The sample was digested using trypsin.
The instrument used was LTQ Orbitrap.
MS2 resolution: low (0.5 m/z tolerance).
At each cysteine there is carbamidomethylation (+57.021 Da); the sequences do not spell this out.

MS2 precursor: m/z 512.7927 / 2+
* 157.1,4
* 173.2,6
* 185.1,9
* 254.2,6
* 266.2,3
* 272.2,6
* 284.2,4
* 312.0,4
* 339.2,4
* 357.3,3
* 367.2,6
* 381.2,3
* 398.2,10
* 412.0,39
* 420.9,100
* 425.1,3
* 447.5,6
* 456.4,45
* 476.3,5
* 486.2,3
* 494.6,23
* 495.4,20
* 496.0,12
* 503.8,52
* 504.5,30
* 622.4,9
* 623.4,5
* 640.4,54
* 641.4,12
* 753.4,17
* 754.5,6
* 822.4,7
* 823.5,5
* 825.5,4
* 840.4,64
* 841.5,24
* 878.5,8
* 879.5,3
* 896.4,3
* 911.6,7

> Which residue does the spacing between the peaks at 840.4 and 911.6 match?
Gap: 71.2 | Match: alanine (A) | Residue mass: 71.0

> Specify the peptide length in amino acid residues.
It has 9 residues.

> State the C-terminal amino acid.
It is lysine (K).

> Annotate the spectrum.
284.2: y2
398.2: y3
640.4: y5
753.4: y6
840.4: y7
420.9: y7 2+
911.6: y8
456.4: y8 2+
185.1: b2
272.2: b3
878.5: b8
266.2: y2-H2O
381.2: y3-NH3
622.4: y5-H2O
822.4: y7-H2O
412.0: y7-H2O 2+
254.2: b3-H2O
367.2: b4-H2O
157.1: a2
357.3: a4
503.8: prec-H2O 2+
641.4: y5 isotope
754.5: y6 isotope
841.5: y7 isotope
879.5: b8 isotope

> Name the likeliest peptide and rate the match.
1. IASIEINHK - 0.99